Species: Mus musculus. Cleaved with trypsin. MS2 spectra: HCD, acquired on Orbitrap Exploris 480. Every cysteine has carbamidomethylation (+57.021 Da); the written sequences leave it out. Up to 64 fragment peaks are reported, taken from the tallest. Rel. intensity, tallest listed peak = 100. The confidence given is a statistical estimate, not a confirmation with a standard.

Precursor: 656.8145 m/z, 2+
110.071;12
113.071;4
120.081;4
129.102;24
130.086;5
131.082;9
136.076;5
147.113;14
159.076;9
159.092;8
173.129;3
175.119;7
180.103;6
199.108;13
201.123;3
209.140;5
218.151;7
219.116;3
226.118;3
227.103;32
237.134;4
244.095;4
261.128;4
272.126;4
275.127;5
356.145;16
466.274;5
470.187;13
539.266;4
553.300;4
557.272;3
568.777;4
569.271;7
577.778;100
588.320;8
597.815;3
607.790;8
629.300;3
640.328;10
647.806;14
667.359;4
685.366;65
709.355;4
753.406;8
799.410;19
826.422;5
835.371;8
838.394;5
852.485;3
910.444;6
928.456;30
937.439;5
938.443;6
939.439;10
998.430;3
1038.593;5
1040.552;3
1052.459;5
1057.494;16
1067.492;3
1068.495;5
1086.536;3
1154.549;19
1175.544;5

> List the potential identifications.
GTPEENPPSWAK (0.99)

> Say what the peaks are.
mz,ion
129.102,y1-H2O
130.086,y1-NH3
131.082,a2
147.113,y1
159.076,b2
159.092,imm(W)
199.108,int. TP
201.123,y2-NH3
218.151,y2
227.103,int. PE
244.095,int. EN
356.145,int. PEE
470.187,int. PEEN
568.777,y10-H2O++
577.778,y10++
588.320,y5
647.806,precursor-H2O++
667.359,y6-H2O
685.366,y6
799.410,y7
910.444,y8-H2O
928.456,y8
1057.494,y9
1154.549,y10

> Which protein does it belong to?
Jupiter microtubule associated homolog 1 (Jpt1, P97825), residues 53 to 64.